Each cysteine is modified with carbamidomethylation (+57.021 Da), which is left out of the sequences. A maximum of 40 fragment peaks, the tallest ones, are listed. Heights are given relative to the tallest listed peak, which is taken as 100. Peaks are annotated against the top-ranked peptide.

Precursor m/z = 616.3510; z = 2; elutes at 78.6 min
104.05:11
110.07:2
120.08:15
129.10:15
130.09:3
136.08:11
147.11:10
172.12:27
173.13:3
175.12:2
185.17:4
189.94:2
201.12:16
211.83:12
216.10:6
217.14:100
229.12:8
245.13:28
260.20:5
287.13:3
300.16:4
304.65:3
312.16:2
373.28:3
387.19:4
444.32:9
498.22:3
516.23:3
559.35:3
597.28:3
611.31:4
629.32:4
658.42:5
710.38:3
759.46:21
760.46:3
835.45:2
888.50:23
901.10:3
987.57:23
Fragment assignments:
ion	m/z
y_1	147.11
y_2	260.20
y_3	373.28
y_4	444.32
y_5	559.35
y_6	658.42
y_7	759.46
y_8	888.50
y_9	987.57
b_2	245.13
y_1-H2O	129.10
y_1-NH3	130.09
a_2	217.14
int. TV-CO	173.13
int. TV	201.12
int. VE	229.12
int. DAI	300.16
int. TVDA	387.19
immonium M	104.05
ID: MIVETVDAIIK, high
Modifications: none
Elemental formula: C55H98N12O17S
Mass error: -1.6 ppm
Share of listed intensity explained: 71%
Bond coverage: 9 of 10
Taxon: Clostridioides difficile
Measured neutral mass: 1230.687 Da

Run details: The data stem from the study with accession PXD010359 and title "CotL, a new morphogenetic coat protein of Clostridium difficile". Source organism: Clostridioides difficile 630. Digestion was done with trypsin. Spectra from Q Exactive HF, fragmentation method HCD.